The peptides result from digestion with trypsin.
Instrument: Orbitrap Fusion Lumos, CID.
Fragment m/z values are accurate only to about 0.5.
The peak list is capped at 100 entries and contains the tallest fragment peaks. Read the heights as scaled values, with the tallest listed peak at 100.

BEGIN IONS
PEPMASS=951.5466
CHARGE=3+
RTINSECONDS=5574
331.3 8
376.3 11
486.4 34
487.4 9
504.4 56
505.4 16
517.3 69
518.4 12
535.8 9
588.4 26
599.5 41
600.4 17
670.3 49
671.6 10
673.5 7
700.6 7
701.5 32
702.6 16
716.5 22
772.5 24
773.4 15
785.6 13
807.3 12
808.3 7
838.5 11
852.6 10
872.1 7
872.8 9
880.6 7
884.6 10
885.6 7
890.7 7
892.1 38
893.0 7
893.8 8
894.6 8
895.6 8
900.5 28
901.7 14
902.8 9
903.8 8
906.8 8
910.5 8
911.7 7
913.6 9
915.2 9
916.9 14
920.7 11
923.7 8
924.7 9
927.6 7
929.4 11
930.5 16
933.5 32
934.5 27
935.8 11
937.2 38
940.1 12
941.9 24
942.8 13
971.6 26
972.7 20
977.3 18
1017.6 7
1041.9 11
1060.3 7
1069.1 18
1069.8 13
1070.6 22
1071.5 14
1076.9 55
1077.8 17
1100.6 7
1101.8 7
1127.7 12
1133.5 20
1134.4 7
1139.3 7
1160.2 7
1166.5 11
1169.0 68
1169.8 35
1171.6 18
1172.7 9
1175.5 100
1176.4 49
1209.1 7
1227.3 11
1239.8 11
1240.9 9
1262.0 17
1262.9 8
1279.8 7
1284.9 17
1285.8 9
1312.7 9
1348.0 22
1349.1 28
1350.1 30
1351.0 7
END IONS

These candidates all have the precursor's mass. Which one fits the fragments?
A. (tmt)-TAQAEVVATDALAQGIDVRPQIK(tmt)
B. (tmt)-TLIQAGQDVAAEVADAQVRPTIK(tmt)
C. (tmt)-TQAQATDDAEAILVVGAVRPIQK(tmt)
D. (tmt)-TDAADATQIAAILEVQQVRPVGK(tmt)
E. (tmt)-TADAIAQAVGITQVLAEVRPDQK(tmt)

E, sequence (tmt)-TADAIAQAVGITQVLAEVRPDQK(tmt). For the b and y ions, the match counts are 7 for A, 7 for B, 7 for C, 10 for D and 28 for E.

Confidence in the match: confident
Fragment assignments: 376.3 [y1 +K(tmt)]; 504.4 [y2 +Q]; 716.5 [y4 +PD]; 1100.6 [y7 +EVR]; 1171.6 [y8 +A]; 1284.9 [y9 +L]; 807.3 [y12++ +TQV]; 892.1 [y14++ +GI]; 977.3 [y16++ +AV]; 1076.9 [y18++ +AQ]; 1133.5 [y19++ +I]; 1169.0 [y20++ +A]; 1262.0 [y22++ +AD]; 331.3 [b1 +(tmt)-T]; 517.3 [b3 +AD]; 588.4 [b4 +A]; 701.5 [b5 +I]; 772.5 [b6 +A]; 900.5 [b7 +Q]; 1070.6 [b9 +AV]; 1127.7 [b10 +G]; 671.6 [b12++ +IT]; 1069.1 [b19++]; 1175.5 [b21++ +PD]; 1060.3 [b19-H2O++]; 673.5 [a5]; 941.9 [y15++ or b17++]; 971.6 [y6 or b8]; 505.4 [y2 isotope]; 518.4 [b3 isotope]; 702.6 [b5 isotope]; 773.4 [b6 isotope]; 901.7 [b7 isotope]; 1071.5 [b9 isotope]; 1172.7 [y8 isotope]; 1285.8 [y9 isotope]